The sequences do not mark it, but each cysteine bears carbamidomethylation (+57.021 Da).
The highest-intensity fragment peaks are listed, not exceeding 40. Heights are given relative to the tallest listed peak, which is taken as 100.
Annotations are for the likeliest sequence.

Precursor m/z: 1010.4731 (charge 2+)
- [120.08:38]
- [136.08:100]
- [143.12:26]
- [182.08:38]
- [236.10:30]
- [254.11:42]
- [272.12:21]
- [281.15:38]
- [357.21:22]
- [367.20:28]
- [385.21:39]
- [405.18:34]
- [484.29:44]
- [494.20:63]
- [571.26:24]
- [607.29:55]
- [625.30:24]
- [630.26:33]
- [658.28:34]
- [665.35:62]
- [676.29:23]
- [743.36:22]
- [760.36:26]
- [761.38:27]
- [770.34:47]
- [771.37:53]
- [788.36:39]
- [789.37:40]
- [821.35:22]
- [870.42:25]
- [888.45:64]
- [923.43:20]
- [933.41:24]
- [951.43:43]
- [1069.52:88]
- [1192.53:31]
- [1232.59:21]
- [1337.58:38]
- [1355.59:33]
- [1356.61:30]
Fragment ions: 182.08 y1 +Y, 281.15 y2 +V, 665.35 y6, 1069.52 y10, 1232.59 y11 +Y, 625.30 b6, 788.36 b7 +Y, 951.43 b8 +Y, 1192.53 b11 +PGS, 1355.59 b12 +Y, 494.20 b5-H2O, 607.29 b6-H2O, 770.34 b7-H2O, 933.41 b8-H2O, 1337.58 b12-H2O, 760.36 a7, 923.43 a8, 254.11 int(PSS-H2O), 272.12 int(PSS), 385.21 int(PSSL), 405.18 int(YPGS), 120.08 imm(F), 136.08 imm(Y)
Possible sequences:
- SFGGYLYYPGSYPSSLVY (90%)
Molecular formula: C99H130N18O28
Monoisotopic mass: 2018.9302 Da
Error: +0.7 ppm
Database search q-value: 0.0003
Species: Homo sapiens
Peptide ends: one end was not made by the enzyme
Order not fixed by the main ion series: S1-L6, P9-S11, P13-L16

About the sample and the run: The sample was prepared from Homo sapiens. Sample conditions: material: laser-microdissected glomeruli (FFPE kidney biopsy). The protease here was trypsin.